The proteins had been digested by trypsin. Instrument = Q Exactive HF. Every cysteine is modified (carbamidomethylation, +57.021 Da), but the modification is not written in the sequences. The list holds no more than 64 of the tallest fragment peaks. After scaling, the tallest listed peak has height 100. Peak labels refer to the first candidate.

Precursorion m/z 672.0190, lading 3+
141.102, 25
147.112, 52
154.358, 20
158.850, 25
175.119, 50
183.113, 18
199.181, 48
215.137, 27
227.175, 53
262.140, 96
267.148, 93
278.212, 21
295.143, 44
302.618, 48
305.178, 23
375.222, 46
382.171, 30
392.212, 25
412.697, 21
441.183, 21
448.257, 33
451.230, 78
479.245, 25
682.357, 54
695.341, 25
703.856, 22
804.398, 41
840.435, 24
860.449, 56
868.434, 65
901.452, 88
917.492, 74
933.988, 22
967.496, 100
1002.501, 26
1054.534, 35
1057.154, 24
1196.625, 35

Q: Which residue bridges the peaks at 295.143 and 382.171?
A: Spacing 87.028 -> serine (S), residue mass 87.032.

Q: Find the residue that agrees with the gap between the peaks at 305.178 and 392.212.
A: A gap of 87.034 fits serine (S), residue mass 87.032.

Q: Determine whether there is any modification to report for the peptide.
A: No, none.

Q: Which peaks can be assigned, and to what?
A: 147.11 [y1]; 267.15 [a2]; 295.14 [b2]; 305.18 [y3]; 382.17 [b3]; 392.21 [y4]; 479.25 [y5]; 695.34 [y13-NH3^2+]; 703.86 [y13^2+]; 860.45 [y16^2+]; 917.49 [y9]; 933.99 [y17^2+]; 1054.53 [y10]

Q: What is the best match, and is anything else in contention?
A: FFSLIQSHHPDLLSSGTK (prob. 0.99)

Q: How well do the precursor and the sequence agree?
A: The computed m/z is 672.0179; the error is therefore +1.6 ppm.

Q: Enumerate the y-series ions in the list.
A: y1, y3, y4, y5, y9, y10, y13, y16 and y17.